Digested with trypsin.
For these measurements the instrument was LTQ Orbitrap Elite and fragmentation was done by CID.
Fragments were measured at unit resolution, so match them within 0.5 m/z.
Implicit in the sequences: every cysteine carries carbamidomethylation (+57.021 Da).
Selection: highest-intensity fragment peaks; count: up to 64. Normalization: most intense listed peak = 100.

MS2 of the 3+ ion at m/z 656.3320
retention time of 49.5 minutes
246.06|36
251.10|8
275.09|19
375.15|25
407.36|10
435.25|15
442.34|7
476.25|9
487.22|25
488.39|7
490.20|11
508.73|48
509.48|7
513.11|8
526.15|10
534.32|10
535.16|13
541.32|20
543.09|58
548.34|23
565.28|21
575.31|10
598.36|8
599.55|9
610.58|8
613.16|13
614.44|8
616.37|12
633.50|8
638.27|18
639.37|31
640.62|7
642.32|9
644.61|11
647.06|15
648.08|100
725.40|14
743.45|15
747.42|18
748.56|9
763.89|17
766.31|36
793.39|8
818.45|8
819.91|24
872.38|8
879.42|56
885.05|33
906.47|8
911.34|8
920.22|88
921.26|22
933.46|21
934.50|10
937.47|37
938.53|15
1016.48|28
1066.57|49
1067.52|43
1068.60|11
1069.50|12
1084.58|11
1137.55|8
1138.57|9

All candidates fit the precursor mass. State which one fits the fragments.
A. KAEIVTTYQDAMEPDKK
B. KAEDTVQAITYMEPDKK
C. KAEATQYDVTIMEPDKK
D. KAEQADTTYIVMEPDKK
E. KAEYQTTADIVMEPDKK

Answer A: KAEIVTTYQDAMEPDKK.

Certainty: high, 99%
Identified fragments: 275.09 (y2), 442.34 (b4), 487.22 (y4), 488.39 (y4 isotope), 508.73 (b9-H2O^2+), 541.32 (b5), 575.31 (b10^2+), 598.36 (y5-H2O), 613.16 (y10^2+), 616.37 (y5), 642.32 (b6), 725.40 (b7-H2O), 743.45 (b7), 747.42 (y6), 748.56 (y6 isotope), 818.45 (y7), 819.91 (y14^2+), 906.47 (b8), 920.22 (y16^2+), 933.46 (y8), 934.50 (y8 isotope)